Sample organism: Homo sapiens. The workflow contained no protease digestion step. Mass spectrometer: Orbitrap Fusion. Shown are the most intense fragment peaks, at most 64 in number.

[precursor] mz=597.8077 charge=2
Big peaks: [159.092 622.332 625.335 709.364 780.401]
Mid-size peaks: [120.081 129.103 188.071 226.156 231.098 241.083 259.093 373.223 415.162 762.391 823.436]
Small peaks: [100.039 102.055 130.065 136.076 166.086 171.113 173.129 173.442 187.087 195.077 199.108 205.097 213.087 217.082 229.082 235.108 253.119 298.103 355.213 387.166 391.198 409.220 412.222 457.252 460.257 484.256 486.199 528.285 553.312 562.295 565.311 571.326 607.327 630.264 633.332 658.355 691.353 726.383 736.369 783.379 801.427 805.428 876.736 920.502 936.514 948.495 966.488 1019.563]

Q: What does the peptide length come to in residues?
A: It contains 10 residues.

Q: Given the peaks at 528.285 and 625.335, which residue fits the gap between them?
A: The peaks are 97.050 apart, matching proline (P) with residue mass 97.053.

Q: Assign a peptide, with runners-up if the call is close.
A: EELPTPKFSF [0.99]

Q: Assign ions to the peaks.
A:
m/z 102.055: a1
m/z 120.081: imm. F
m/z 166.086: y1
m/z 171.113: int. PT-CO
m/z 199.108: int. PT
m/z 226.156: int. PK
m/z 231.098: a2
m/z 235.108: y2-H2O
m/z 241.083: b2-H2O
m/z 253.119: y2
m/z 259.093: b2
m/z 373.223: int. PKF
m/z 412.222: y7^2
m/z 460.257: int. PKFS
m/z 528.285: y4
m/z 571.326: int. PTPKF
m/z 607.327: y5-H2O
m/z 625.335: y5
m/z 658.355: int. PTPKFS
m/z 726.383: y6
m/z 805.428: y7-H2O
m/z 823.436: y7
m/z 936.514: y8